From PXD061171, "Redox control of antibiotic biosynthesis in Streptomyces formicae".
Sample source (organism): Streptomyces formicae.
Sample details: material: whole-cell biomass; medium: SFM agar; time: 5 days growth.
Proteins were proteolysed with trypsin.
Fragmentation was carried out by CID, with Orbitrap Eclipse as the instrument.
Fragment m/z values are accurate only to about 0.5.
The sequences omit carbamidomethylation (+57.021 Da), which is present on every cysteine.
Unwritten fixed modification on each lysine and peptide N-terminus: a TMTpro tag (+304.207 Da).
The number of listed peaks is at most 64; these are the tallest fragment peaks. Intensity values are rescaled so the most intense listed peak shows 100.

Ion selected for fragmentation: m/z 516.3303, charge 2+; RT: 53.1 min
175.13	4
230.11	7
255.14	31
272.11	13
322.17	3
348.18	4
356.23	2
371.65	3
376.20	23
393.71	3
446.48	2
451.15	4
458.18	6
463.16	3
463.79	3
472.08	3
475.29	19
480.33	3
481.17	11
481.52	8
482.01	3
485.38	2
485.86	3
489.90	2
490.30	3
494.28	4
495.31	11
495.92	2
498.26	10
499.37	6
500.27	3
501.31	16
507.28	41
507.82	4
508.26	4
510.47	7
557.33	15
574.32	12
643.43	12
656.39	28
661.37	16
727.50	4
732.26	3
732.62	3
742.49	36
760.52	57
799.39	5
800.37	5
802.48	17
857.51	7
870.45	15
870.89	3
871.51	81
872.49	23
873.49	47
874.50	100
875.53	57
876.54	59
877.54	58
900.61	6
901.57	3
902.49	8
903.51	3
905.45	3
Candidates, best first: {"AVVSVPR": 0.99}
Formula: C40[13C]7H83N11[15N]2O12 | Explained intensity: 33% | Bonds covered: 6 of 6 | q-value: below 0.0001 | Order not fixed by the main ion series: none
Fragment matches: 760.52 (b5), 507.28 (p-18^2), 742.49 (b5-18), 255.14 (y2-17), 656.39 (y6), 376.20 (b1), 475.29 (b2), 661.37 (b4), 557.33 (y5), 272.11 (y2), 574.32 (b3), 643.43 (b4-18), 857.51 (b6), 175.13 (y1), 348.18 (a1)